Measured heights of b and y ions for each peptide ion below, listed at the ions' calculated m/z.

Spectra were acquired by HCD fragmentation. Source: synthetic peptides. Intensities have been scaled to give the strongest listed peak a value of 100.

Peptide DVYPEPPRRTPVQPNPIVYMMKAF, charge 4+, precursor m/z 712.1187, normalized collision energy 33
166.09=19 y1
183.11=1 y3++
215.10=34 b2
237.12=3 y2
314.15=1 y5++
365.22=25 y3
378.17=7 b3
395.68=4 y6++
445.22=2 y7++
496.26=17 y4
512.60=2 b13+++
550.29=4 y9++
582.97=3 b15+++
615.32=3 b16+++
627.30=14 y5
704.37=1 b12++
768.40=19 b13++
769.40=5 y13++
790.36=15 y6
816.93=3 b14++
823.44=10 y21+++
873.95=100 b15++
877.79=3 y22+++
889.43=16 y7
979.02=17 b17++
1028.55=11 b18++
1099.57=2 y9
1110.08=2 b19++
1110.57=2 b9
1175.60=1 b20++

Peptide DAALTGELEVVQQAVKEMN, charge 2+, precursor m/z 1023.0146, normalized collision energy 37
133.06=14 y1
187.07=66 b2
258.11=100 b3
264.10=9 y2
371.19=17 b4
393.14=2 y3
472.24=15 b5
521.24=41 y4
529.26=5 b6
620.31=14 y5
658.30=13 b7
691.34=9 y6
771.39=5 b8
819.40=3 y7
900.43=7 b9
947.46=3 y8
999.50=4 b10
1046.53=5 y9
1145.60=2 y10
1274.64=2 y11

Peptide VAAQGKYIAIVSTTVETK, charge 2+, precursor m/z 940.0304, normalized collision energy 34
147.11=20 y1
171.11=75 b2
242.15=43 b3
248.16=94 y2
370.21=29 b4
377.20=41 y3
427.23=15 b5
451.76=8 b9++
476.27=39 y4
508.30=19 b10++
555.32=31 b6
557.83=19 b11++
577.32=34 y5
601.35=9 b12++
678.37=27 y6
718.39=67 b7
726.92=4 y13++
755.43=6 y14++
765.40=81 y7
819.46=6 y15++
831.47=42 b8
854.98=14 y16++
864.47=68 y8
890.50=10 y17++
902.51=47 b9
977.55=46 y9
1015.59=47 b10
1048.59=100 y10
1114.66=21 b11
1161.67=61 y11
1201.69=6 b12
1324.74=78 y12
1452.83=11 y13
1509.85=31 y14

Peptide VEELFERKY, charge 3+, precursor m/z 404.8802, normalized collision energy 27
182.08=10 y1
229.12=28 b2
233.64=3 y3++
298.16=1 y4++
310.18=5 y2
358.16=4 b3
371.70=27 y5++
428.24=46 y6++
452.23=1 b7++
466.28=20 y3
471.24=1 b4
492.76=58 y7++
516.28=1 b8++
557.28=100 y8++
595.32=26 y4
742.39=43 y5
855.47=19 y6
984.51=1 y7

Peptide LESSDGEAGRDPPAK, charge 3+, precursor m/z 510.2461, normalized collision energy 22
147.11=1 y1
243.13=35 b2
330.17=2 b3
406.22=1 y8++
412.26=22 y4
417.20=1 b4
499.26=3 y10++
501.73=1 b10++
532.22=1 b5
556.77=3 y11++
559.24=9 b11++
600.29=5 y12++
643.80=100 y13++
656.29=1 b13++
691.81=1 b14++
708.32=17 y14++
789.33=1 b8

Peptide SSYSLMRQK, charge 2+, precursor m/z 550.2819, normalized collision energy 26
147.11=37 y1
175.07=25 b2
381.72=12 y6++
425.17=8 b4
431.27=14 y3
463.25=100 y7++
506.77=41 y8++
562.31=46 y4
675.40=51 y5
762.43=86 y6
825.39=9 b7
925.49=50 y7
953.45=10 b8

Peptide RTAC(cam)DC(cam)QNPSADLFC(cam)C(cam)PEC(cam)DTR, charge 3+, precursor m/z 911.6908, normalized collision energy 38
165.10=11 b3++
175.12=32 y1
276.17=100 y2
329.19=8 b3
489.22=15 b4
503.70=16 b8++
551.22=18 y4
604.25=58 b5
680.27=13 y5
764.28=29 b6
777.32=79 y6
864.34=10 y14++
892.34=26 b7
937.35=33 y7
1006.38=87 b8
1097.38=53 y8
1244.45=30 y9
1357.53=11 y10
1376.53=45 b12
1472.56=10 y11

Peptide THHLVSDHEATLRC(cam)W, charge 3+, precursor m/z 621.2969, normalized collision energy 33
205.10=4 y1
239.11=100 b2
365.13=7 y2
376.17=27 b3
395.70=2 b7++
464.23=18 b8++
489.26=8 b4
521.23=9 y3
528.75=12 b9++
536.75=20 y8++
564.27=6 b10++
588.33=5 b5
594.27=5 y9++
614.79=2 b11++
634.31=13 y4
637.78=10 y10++
671.33=2 b12++
675.36=2 b6
687.32=18 y11++
735.36=32 y5
743.86=30 y12++
790.38=19 b7
806.40=71 y6
812.39=67 y13++
829.40=2 b14++
935.44=43 y7
1072.50=17 y8
1187.53=5 y9
1274.56=14 y10
1373.63=14 y11
1486.71=4 y12

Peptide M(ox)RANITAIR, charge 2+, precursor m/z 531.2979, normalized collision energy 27
175.12=100 y1
288.20=6 y2
304.14=10 b2
352.18=3 b6++
359.24=8 y3
375.18=2 b3
387.70=7 b7++
444.24=3 b8++
457.78=10 y8++
460.29=21 y4
489.22=4 b4
573.37=10 y5
602.31=7 b5
687.41=17 y6
703.36=9 b6
758.45=54 y7
774.39=36 b7
887.48=39 b8

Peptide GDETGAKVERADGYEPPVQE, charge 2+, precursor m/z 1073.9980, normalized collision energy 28
148.06=1 y1
173.06=1 b2
276.12=7 y2
302.10=1 b3
375.19=1 y3
403.15=1 b4
460.17=1 b5
472.24=8 y4
531.20=2 b6
569.29=100 y5
615.29=1 b12++
659.30=1 b7
698.34=1 y6
725.33=1 b14++
758.37=3 b8
789.86=6 b15++
808.90=1 y14++
838.38=15 b16++
844.42=1 y15++
872.93=1 y16++
886.91=8 b17++
887.41=4 b9
918.42=2 y8
923.45=2 y17++
936.44=17 b18++
987.97=4 y18++
1000.47=17 b19++
1043.51=1 b10
1104.48=1 y10
1114.55=1 b11
1229.58=8 b12
1260.59=1 y11
1286.60=1 b13
1389.63=2 y12
1449.66=5 b14
1488.70=3 y13
1578.70=37 b15
1616.79=1 y14
1675.76=2 b16
1687.83=1 y15
1744.85=1 y16
1871.88=2 b18

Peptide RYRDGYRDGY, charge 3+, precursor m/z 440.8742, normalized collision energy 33
182.08=69 y1
238.64=21 b3++
239.10=12 y2
296.15=100 b4++
320.17=19 b2
324.66=10 b5++
406.20=12 b6++
484.25=5 b7++
501.23=30 y8++
510.23=30 y4
570.27=5 b9++
582.76=48 y9++
673.29=17 y5
730.32=67 y6
845.34=17 y7

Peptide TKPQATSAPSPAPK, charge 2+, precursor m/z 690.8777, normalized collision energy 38
147.11=17 y1
230.15=26 b2
244.17=100 y2
412.26=33 y4
576.31=17 y12++
596.34=51 y6
667.38=22 y7
754.41=31 y8
855.46=30 y9
926.49=70 y10
1054.55=11 y11
1151.61=44 y12